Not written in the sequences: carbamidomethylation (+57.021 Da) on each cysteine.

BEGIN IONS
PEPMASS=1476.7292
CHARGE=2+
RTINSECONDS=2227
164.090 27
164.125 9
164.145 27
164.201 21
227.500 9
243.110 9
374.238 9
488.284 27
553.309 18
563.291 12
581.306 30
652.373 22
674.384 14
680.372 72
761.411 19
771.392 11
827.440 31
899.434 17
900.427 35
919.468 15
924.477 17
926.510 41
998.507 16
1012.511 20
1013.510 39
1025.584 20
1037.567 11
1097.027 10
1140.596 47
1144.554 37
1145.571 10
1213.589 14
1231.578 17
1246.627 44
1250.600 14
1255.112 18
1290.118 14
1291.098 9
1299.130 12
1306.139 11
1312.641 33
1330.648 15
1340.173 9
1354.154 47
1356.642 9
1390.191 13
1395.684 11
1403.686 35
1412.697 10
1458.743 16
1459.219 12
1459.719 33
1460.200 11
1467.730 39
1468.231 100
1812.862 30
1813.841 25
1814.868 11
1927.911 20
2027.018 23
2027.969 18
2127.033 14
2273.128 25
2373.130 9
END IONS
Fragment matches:
ion	m/z
y3 +QVK	374.238
y4 +N	488.284
y6 +SV	674.384
y7 +S	761.411
y8 +Y	924.477
y9 +I	1037.567
y15	1812.862
y16 +D	1927.911
y19 +FVV	2273.128
y21 2+ +HV	1255.112
b6	581.306
b7 +V	680.372
b8 +F	827.440
b9 +V	926.510
b10 +V	1025.584
b11 +D	1140.596
b23 2+	1290.118
b24 2+ +Q	1354.154
b25 2+ +V	1403.686
b6-H2O	563.291
a6	553.309
p-H2O 2+	1467.730
p-NH3 2+	1468.231
internal NQ	243.110
Candidates:
1. LGATTHVFVVDCSNREEIYSSVNQVK, very strong, 99%
Modified residues: only the fixed ones; Calculated mass: 2951.4447 Da; Intensity explained: 50%; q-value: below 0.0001; From protein: 17beta-estradiol 17-dehydrogenase (HSD17B13, Q29RS1); Location: 83-108; Observed mass: 2951.444 Da

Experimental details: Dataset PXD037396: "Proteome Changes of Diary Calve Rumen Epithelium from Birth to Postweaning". The biological material was derived from Bos taurus. Sample details: strain: Holstein; material: rumen epithelium. Peptides were produced with trypsin as the protease. Fragmentation by HCD; spectra measured on Q Exactive HF.